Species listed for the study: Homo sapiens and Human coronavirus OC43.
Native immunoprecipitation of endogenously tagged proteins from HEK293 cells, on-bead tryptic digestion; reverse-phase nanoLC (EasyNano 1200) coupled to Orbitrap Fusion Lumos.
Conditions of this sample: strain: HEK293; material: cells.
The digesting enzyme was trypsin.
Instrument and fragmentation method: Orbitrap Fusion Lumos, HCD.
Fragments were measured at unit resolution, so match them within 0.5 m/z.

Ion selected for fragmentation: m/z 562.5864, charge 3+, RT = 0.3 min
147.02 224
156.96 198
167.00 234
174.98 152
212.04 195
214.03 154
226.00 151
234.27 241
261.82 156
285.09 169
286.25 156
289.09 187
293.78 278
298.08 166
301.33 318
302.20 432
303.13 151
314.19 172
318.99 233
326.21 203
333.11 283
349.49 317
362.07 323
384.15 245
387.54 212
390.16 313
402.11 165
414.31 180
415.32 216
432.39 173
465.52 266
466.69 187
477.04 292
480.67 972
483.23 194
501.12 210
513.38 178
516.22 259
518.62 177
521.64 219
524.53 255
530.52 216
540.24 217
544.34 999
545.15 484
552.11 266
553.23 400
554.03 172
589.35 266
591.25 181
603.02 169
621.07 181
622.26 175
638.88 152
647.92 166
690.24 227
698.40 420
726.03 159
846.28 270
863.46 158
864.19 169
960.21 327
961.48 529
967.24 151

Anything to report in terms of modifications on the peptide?
No.

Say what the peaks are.
* 147.02 = y1+ +K
* 234.27 = y2+ +S
* 477.04 = y4+ +QD
* 591.25 = y5+ +N
* 863.46 = y8+ +NTG
* 432.39 = y8++
* 960.21 = y9+ +P
* 480.67 = y9++
* 524.53 = y10++ +S
* 552.11 = b6+
* 333.11 = b4-H2O+

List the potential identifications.
HGGVNSSSPNTGNQDSK
Confidence in the match: 99%